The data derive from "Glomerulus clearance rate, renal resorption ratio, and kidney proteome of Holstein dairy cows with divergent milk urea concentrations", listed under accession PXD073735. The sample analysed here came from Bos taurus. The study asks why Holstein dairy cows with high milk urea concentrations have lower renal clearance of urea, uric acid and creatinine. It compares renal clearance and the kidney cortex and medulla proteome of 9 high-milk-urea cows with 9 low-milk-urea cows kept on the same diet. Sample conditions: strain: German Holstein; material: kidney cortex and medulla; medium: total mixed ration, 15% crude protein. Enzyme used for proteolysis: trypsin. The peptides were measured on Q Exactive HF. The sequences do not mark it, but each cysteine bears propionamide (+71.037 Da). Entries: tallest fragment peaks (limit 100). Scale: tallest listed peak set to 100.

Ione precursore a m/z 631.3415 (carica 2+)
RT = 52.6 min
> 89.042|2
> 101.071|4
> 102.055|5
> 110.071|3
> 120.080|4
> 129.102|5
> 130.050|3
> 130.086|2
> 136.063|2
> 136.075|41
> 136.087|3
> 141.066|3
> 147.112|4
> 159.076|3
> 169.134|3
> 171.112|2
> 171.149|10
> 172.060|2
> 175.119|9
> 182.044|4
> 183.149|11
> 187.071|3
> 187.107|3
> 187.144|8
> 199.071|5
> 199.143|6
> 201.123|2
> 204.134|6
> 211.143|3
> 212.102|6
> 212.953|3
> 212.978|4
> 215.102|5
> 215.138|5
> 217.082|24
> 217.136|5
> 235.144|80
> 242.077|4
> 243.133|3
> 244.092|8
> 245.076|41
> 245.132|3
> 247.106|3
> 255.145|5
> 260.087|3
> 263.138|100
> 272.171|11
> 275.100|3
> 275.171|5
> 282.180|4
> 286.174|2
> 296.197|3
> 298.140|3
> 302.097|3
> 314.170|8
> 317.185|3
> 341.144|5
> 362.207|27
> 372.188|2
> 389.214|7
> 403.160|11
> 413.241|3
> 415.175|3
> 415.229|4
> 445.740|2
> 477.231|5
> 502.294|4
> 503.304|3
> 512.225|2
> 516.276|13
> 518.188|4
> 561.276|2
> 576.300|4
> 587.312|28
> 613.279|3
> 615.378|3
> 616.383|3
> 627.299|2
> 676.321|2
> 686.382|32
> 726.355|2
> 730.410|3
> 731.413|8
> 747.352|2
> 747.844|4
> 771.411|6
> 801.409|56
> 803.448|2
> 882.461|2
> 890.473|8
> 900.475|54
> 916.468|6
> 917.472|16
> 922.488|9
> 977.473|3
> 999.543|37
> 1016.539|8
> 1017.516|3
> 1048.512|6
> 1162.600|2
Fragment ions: 136.075 [immonium Y] | 171.112 [int VA] | 171.149 [int VV-CO] | 175.119 [y1] | 187.107 [int VD-CO] | 199.143 [int VV] | 215.102 [int VD] | 235.144 [a2] | 255.145 [y2-NH3] | 263.138 [b2] | 272.171 [y2] | 314.170 [int VVD] | 362.207 [b3] | 413.241 [int VVDV] | 415.229 [y3] | 477.231 [int YVVD] | 516.276 [y4] | 576.300 [b5] | 587.312 [y5] | 686.382 [y6] | 801.409 [y7] | 882.461 [y8-H2O] | 900.475 [y8] | 999.543 [y9] | 1162.600 [y10]
ID: VYVVDVATE(me)PR (very likely)
Theoretical neutral mass: 1260.6714 Da
Precursor error: -2.3 ppm
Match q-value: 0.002
Protein's organism: Bos taurus
Neutral mass: 1260.668 Da